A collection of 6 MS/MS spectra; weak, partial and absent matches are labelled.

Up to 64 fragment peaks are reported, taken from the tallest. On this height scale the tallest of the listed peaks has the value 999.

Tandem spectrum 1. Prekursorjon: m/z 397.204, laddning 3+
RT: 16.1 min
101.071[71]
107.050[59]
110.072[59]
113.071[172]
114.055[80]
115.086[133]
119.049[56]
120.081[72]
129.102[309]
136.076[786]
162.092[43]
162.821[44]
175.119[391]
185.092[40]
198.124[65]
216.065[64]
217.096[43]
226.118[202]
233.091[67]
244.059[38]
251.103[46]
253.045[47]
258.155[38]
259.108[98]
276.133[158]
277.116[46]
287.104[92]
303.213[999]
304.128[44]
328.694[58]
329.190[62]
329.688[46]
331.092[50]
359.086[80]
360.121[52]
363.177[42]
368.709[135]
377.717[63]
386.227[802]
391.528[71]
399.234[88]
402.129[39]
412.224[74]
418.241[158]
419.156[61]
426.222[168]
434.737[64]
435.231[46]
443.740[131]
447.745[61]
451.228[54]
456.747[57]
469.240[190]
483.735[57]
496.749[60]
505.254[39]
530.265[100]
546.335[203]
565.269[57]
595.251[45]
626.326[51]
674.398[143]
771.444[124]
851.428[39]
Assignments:
- immonium Q, 101.071
- a1, 113.071
- immonium Y, 136.076
- y1, 175.119
- internal PQ-CO, 198.124
- internal PQ, 226.118
- a2, 276.133
- b2-NH3, 287.104
- y2, 303.213
- b2, 304.128
- y5-H2O(2+), 328.694
- y5-NH3(2+), 329.190
- y6-NH3(2+), 377.717
- y6(2+), 386.227
- prec-NH3(3+), 391.528
- b3-NH3, 402.129
- y3, 418.241
- b3, 419.156
- y7-H2O(2+), 434.737
- y7-NH3(2+), 435.231
- y7(2+), 443.740
- internal DPQK, 469.240
- y4, 546.335
- y5, 674.398
- y6, 771.444
Putative peptide: [Delta:H(2)C(2)]-NYDPQKDKR
Certainty: 70%

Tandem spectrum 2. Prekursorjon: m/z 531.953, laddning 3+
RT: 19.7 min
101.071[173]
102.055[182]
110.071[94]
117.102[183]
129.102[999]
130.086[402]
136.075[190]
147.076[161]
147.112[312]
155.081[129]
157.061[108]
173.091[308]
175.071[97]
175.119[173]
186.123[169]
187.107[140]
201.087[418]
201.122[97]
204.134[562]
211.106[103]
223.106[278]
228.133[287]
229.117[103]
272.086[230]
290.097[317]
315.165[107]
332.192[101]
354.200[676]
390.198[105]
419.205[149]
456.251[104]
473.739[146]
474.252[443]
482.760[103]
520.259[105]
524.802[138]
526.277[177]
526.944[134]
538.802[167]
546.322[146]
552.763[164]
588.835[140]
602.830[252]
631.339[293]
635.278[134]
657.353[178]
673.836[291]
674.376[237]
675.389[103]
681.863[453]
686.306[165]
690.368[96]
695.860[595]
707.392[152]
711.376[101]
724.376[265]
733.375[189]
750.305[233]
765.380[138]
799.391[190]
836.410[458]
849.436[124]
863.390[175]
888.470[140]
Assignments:
- immonium Q, 101.071
- immonium E, 102.055
- y1-H2O, 129.102
- y1-NH3, 130.086
- y1, 147.112
- y2-H2O, 186.123
- y2-NH3, 187.107
- y2, 204.134
- y3-H2O, 315.165
- b6(2+), 354.200
- y4, 390.198
- prec-NH3(3+), 526.277
- b9(2+), 538.802
- b10(2+), 602.830
- y6, 631.339
- b6-NH3, 690.368
- b12(2+), 695.860
- b6, 707.392
- b13(2+), 724.376
Putative peptide: [Delta:H(2)C(2)]-VGRRPDQQLQGEGK
Certainty: 35%

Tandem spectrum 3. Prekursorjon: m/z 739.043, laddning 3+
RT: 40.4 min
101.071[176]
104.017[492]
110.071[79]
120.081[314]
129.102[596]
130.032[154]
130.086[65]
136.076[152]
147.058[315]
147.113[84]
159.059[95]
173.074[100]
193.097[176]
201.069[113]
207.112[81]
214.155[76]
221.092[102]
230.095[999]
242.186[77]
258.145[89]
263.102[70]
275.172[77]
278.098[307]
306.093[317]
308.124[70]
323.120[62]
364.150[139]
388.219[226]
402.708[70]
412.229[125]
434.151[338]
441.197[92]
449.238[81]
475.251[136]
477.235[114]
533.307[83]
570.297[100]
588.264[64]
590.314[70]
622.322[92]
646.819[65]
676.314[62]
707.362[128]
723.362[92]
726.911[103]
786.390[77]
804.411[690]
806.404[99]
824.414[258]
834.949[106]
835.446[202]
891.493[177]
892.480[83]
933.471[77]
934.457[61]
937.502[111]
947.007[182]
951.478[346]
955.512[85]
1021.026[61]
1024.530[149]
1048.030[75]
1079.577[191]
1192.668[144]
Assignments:
- immonium Q, 101.071
- immonium H, 110.071
- immonium F, 120.081
- y1-H2O, 129.102
- y1-NH3, 130.086
- a1, 147.058
- y1, 147.113
- internal LK, 242.186
- y2-NH3, 258.145
- internal DF, 263.102
- y2, 275.172
- a2, 278.098
- b2, 306.093
- internal TDF, 364.150
- y7(2+), 402.708
- y3, 412.229
- b3, 434.151
- internal LTDF, 477.235
- y5, 570.297
- y6, 707.362
- y12(2+), 726.911
- y7-H2O, 786.390
- y7, 804.411
- y14(2+), 834.949
- y14(2+) iso1, 835.446
- y15(2+), 891.493
- y8-H2O, 933.471
- y8-NH3, 934.457
- y16-NH3(2+), 947.007
- y8, 951.478
- y16(2+), 955.512
- y17(2+), 1021.026
- y9, 1079.577
- y10, 1192.668
Putative peptide: C[Propionamide]MQLTDFILKFPHSAHQK
Certainty: 90%

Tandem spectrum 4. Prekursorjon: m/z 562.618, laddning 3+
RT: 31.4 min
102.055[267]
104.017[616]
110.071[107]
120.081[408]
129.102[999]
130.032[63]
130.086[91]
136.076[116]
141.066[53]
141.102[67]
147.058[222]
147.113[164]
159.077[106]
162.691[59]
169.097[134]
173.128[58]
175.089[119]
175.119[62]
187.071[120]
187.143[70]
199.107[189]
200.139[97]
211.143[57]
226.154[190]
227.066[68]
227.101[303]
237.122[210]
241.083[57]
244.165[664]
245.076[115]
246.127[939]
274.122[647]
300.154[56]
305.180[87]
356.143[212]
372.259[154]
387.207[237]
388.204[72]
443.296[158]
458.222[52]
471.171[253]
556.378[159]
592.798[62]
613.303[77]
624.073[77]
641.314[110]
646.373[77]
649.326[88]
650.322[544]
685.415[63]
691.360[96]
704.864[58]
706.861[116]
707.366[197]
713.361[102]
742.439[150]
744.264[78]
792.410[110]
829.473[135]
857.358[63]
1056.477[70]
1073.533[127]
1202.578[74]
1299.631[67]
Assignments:
- immonium E, 102.055
- y1-H2O, 129.102
- y1-NH3, 130.086
- a1, 147.058
- y1, 147.113
- internal GE-CO, 159.077
- internal GE, 187.071
- internal PE-CO, 199.107
- internal AK, 200.139
- internal LP, 211.143
- y2-H2O, 226.154
- internal ED-H2O, 227.066
- internal PE, 227.101
- y2, 244.165
- internal ED, 245.076
- a2, 246.127
- b2, 274.122
- internal GEL, 300.154
- internal PEE, 356.143
- y3, 372.259
- b3, 387.207
- y4, 443.296
- internal PEED, 471.171
- y5, 556.378
- y11-H2O(2+), 592.798
- b5, 613.303
- y12-H2O(2+), 641.314
- y12(2+), 650.322
- y6, 685.415
- y13(2+), 706.861
- y13(2+) iso1, 707.366
- y7, 742.439
- y8, 829.473
- b7, 857.358
- y10, 1073.533
- y11, 1202.578
- y12, 1299.631
Putative peptide: C[Propionamide]VLPEEDSGELAKPK
Certainty: 75%

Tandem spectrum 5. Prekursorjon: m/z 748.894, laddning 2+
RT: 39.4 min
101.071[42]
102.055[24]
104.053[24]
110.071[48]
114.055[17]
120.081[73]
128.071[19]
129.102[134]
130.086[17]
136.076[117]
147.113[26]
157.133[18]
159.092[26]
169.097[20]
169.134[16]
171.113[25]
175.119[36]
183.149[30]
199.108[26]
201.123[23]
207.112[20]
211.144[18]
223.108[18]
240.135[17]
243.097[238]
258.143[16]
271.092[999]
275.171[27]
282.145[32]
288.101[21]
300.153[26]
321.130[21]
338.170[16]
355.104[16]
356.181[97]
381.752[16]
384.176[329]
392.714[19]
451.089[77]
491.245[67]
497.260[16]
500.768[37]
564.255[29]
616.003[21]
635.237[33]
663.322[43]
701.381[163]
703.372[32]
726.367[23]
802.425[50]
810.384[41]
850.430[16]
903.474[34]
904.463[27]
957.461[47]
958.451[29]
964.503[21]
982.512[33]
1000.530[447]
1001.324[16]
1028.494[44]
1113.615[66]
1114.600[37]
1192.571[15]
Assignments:
- immonium Q, 101.071
- immonium E, 102.055
- a1, 114.055
- y1-H2O, 129.102
- y1-NH3, 130.086
- y1, 147.113
- internal PT-CO, 171.113
- internal LP-CO, 183.149
- internal PT, 199.108
- internal IS, 201.123
- internal LP, 211.144
- a2, 243.097
- y2-NH3, 258.143
- b2, 271.092
- y2, 275.171
- internal PTT-H2O, 282.145
- internal PTT, 300.153
- a3, 356.181
- b3, 384.176
- y7-H2O(2+), 392.714
- y4, 491.245
- b4, 497.260
- y9(2+), 500.768
- y6, 701.381
- y7, 802.425
- y8, 903.474
- y9-H2O, 982.512
- y9, 1000.530
- y10, 1113.615
Putative peptide: [Delta:H(2)C(2)]-DEILPTTPISEQK
Certainty: 85%

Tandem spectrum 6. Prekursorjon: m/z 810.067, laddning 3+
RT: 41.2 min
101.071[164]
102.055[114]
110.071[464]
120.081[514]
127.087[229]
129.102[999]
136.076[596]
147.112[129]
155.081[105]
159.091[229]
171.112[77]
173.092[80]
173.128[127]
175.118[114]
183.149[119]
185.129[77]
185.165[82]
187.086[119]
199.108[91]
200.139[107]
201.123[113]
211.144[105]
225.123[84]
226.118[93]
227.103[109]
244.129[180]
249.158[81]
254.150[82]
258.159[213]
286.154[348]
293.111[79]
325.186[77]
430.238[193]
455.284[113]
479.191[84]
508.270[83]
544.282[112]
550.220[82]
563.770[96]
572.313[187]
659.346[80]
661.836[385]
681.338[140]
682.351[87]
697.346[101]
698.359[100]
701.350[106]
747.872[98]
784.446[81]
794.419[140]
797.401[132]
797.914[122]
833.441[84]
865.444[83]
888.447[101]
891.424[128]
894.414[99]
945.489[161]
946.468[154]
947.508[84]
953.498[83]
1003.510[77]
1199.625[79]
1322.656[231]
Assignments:
- immonium E, 102.055
- immonium H, 110.071
- immonium Y, 136.076
- immonium W, 159.091
- y1, 175.118
- a2, 258.159
- b2, 286.154
- y4, 430.238
- internal WYE, 479.191
- y5, 544.282
- y10(2+), 563.770
- y12(2+), 661.836
- y6, 681.338
- y13(2+), 697.346
- y14(2+), 747.872
- y7, 794.419
- y15(2+), 797.401
- y8, 865.444
- y12, 1322.656
Putative peptide: VWYEWAVTAPVC[Propionamide]SAIHNPTGR
Certainty: 70%

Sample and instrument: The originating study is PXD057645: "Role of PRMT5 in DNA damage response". Biological source: Homo sapiens. Digestion was done with trypsin. Acquisition: HCD on Orbitrap Exploris 240.